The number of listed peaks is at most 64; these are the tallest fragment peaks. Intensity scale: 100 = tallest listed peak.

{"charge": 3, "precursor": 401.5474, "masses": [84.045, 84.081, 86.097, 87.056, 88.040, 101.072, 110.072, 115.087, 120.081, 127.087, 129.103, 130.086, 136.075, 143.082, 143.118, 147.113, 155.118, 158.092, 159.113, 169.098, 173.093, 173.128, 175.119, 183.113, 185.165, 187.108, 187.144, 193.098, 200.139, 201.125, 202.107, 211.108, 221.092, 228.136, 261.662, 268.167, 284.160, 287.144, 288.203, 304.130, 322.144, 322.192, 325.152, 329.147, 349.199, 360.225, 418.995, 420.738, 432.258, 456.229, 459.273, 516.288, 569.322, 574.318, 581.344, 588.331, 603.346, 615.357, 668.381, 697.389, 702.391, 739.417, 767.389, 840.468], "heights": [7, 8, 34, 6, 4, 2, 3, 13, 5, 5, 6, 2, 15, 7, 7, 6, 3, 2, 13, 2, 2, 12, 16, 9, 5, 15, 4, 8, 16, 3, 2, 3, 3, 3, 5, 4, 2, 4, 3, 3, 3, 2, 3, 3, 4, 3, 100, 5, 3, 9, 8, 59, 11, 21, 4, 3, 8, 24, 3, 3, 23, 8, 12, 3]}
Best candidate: AAGYTAVISH[+57.0215]R, 0.75; other, 0.25
Measured neutral mass: 1201.620 Da
Fragment annotation:
175.119,y1
456.229,y3
569.322,y4
668.381,y5
739.417,y6
840.468,y7
420.738,y7^2+
143.082,b2
158.092,y1-NH3
115.087,a2
86.097,immonium L/I
110.072,immonium H
136.075,immonium Y

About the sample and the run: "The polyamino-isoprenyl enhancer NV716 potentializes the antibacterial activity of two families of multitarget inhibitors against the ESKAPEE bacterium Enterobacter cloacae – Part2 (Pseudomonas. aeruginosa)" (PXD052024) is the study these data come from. Sample origin: Pseudomonas aeruginosa BWHPSA046. Lysate (1 mg/mL) incubated with CyC32yne 200 µM or DMSO overnight; click reaction with desthiobiotin-PEG3-azide; acetone precipitation; streptavidin enrichment; in-gel trypsin digestion; nanoLC-MS/MS on Q Exactive Plus (HCD). For digestion, trypsin was used. The measurements were made on Q Exactive Plus. Peaks come from MaxQuant's processed lists, in which most multiply charged fragments are given as 1+.